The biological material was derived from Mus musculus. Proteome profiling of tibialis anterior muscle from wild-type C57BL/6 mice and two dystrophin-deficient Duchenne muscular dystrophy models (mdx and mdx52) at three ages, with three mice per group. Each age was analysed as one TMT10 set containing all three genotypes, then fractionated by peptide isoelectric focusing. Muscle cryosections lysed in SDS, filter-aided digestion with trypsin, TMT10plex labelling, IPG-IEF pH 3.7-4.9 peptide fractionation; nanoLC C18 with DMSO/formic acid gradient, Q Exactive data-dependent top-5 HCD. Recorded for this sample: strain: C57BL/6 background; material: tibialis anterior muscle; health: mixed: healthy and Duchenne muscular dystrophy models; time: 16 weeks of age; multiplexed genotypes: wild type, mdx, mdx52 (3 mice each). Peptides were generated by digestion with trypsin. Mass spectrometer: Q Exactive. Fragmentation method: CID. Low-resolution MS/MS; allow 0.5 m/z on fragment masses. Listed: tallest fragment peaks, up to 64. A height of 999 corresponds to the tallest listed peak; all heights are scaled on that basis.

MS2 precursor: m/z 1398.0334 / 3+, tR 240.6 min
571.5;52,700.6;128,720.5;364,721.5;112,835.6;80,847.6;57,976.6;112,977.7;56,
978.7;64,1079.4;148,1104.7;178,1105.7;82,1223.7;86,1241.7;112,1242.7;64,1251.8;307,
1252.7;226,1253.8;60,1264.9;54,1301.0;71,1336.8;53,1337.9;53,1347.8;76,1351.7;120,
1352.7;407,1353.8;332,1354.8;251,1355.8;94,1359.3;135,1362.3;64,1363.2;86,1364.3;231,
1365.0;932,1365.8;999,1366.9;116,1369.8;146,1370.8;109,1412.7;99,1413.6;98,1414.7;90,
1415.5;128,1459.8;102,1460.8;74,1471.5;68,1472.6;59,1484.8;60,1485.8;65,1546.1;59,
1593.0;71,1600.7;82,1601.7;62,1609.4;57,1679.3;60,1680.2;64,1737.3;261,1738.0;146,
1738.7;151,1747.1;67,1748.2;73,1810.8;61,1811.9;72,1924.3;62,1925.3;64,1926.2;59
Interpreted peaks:
mz,ion
1365.8,y22++
1365.0,b8
1352.7,y12-NH3
720.5,y6
1353.8,y12-NH3 isotope
1251.8,b7
1737.3,b25++
1252.7,b7 isotope
1104.7,b6
1079.4,y17++
1738.0,y28-H2O++
1369.8,y12
700.6,b3
1351.7,y12-H2O
721.5,y6 isotope
1241.7,y11
976.6,b5
1370.8,y12 isotope
1412.7,b19++
1223.7,a7 or y11-H2O
1105.7,b6 isotope
835.6,y7
1347.8,b8-NH3
1593.0,b10
1301.0,y21++
1471.5,y24++
1747.1,y28++
1485.8,y13 isotope
1242.7,y11 isotope
978.7,y15++
1810.8,b26++
1484.8,y13
847.6,b4
977.7,b5 isotope
1336.8,a8
571.5,b2
Rank 1: [TMT6plex]-K[Succinyl]IEFEQFLPMMQAISNNK[TMT6plex]DQGGYEDFVEGLR, probability 90%
Chemical formula: C181[13C]8H289N43[15N]2O58S2 | Calculated monoisotopic mass: 4191.0699 Da | Mass error: +2.0 ppm | Cleavages seen: 17 of 30 | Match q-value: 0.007 | From protein: Myosin light chain 1/3, skeletal muscle isoform (Myl1, P05977) | Observed mass: 4191.078 Da | Order not shown by the fragments: K1-I2, M11-I14, S15-N16, N17-K18, G21-E24, V27-R31